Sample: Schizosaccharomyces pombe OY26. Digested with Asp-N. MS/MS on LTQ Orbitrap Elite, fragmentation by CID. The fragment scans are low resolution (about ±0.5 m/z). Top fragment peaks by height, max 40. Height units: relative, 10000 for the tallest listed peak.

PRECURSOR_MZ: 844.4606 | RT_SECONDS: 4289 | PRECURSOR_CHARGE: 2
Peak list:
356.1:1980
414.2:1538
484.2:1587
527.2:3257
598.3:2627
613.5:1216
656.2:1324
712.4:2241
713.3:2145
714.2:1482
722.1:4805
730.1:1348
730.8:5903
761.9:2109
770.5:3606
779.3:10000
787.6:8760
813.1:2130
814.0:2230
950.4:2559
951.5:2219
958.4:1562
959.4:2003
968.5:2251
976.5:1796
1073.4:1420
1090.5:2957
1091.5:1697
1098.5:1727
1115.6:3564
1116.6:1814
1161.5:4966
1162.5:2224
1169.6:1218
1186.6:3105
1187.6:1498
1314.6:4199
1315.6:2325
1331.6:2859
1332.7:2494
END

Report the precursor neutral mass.
Subtract 1.00728 from the m/z and multiply the result by 2: 1686.907 Da.

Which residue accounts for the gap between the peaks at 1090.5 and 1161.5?
The step is 71.0; alanine (A) has residue mass 71.0 and matches it.

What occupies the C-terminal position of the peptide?
Leucine or isoleucine, written L/I.

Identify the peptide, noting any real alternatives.
1. DLKGIANKQFAQQNL: 99%

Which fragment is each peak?
y8 976.5, y9 1090.5, y10 1161.5, y12 1331.6, y13++ 730.8, b4 414.2, b5 527.2, b6 598.3, b7 712.4, b9 968.5, b10 1115.6, b11 1186.6, b12 1314.6, b13++ 722.1, y3-H2O 356.1, y4-H2O 484.2, y8-H2O 958.4, y8-NH3 959.4, y9-NH3 1073.4, b9-H2O 950.4, b10-NH3 1098.5, b11-NH3 1169.6, y9 M+1 1091.5, b10 M+1 1116.6, y10 M+1 1162.5, b11 M+1 1187.6, b12 M+1 1315.6, y12 M+1 1332.7

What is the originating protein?
40 kDa peptidyl-prolyl cis-trans isomerase (wis2, Q11004), residues 206 to 220.

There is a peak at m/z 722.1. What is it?
The signal at m/z 722.1 corresponds to b13++, namely the first 13 residues (DLKGIANKQFAQQ), charge 2+.

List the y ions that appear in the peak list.
y8, y9, y10, y12 and y13.